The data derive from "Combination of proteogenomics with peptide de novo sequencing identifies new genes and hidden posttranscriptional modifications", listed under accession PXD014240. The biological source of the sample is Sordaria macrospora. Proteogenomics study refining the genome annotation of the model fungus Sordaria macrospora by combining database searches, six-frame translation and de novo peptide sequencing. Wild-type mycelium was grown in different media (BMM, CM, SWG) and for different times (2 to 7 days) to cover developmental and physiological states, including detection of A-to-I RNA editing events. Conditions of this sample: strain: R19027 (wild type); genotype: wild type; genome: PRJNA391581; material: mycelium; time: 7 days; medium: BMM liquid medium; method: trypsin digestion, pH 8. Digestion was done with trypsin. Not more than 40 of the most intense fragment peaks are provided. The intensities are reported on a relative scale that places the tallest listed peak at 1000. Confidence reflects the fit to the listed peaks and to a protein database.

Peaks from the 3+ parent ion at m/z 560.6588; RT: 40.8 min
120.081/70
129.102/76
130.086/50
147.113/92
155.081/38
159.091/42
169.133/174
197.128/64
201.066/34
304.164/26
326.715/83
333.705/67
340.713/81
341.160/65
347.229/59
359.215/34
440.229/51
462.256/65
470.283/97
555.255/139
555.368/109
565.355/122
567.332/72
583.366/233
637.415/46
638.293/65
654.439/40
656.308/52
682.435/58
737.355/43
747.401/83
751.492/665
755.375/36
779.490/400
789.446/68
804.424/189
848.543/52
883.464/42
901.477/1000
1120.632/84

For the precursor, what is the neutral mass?
Neutral mass = 3 × (m/z − 1.00728) = 1678.955 Da.

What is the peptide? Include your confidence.
1. RQGKLPVPGWVDTVK - secure, 99%

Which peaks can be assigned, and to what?
129.102 y1-H2O | 130.086 y1-NH3 | 147.113 y1 | 155.081 internal PG | 159.091 W immonium | 169.133 internal PV-CO | 197.128 internal PV | 340.713 b6++ | 341.160 internal PGW | 347.229 y3 | 440.229 internal VPGW | 462.256 y4 | 470.283 b4 | 555.255 internal PGWVD | 555.368 a5 | 565.355 b5-H2O | 583.366 b5 | 656.308 internal PGWVDT | 747.401 y6 | 751.492 a7 | 779.490 b7 | 804.424 y7 | 883.464 y8-H2O | 901.477 y8

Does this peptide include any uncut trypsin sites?
Cleavage was missed after R1 and K4, for a total of 2.

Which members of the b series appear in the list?
b4, b5, b6 and b7.